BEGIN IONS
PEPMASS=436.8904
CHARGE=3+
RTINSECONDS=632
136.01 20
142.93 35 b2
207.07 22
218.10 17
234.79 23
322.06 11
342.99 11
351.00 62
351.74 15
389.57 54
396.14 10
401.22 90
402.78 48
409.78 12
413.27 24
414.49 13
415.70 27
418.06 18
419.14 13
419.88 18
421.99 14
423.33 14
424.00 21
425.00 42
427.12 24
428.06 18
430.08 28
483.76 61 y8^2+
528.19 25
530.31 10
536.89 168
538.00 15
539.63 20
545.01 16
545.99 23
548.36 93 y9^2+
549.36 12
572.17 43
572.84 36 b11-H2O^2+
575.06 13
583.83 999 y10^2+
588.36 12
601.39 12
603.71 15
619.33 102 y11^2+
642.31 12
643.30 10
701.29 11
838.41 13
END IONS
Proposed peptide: AAAEQAAETYRK, 0.90
PTMs: none
Molecular formula: C55H89N17O20
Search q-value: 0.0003
Source protein: RND efflux system, outer membrane lipoprotein, NodT family (Amuc_0105, B2ULQ6)
Position in protein: 356-367
Stretches of unproven order: Q5-K12

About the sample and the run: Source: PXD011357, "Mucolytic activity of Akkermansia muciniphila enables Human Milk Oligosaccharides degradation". The material is from Akkermansia muciniphila ATCC BAA-835. Experimental condition: strain: Muc T (ATCC BAA-835); material: cells; genotype: wild type; medium: basal medium with 0.5% purified mucin; time: 15 h. enzyme=trypsin. These are CID spectra acquired on LTQ Orbitrap. Fragments were measured at unit resolution, so match them within 0.5 m/z.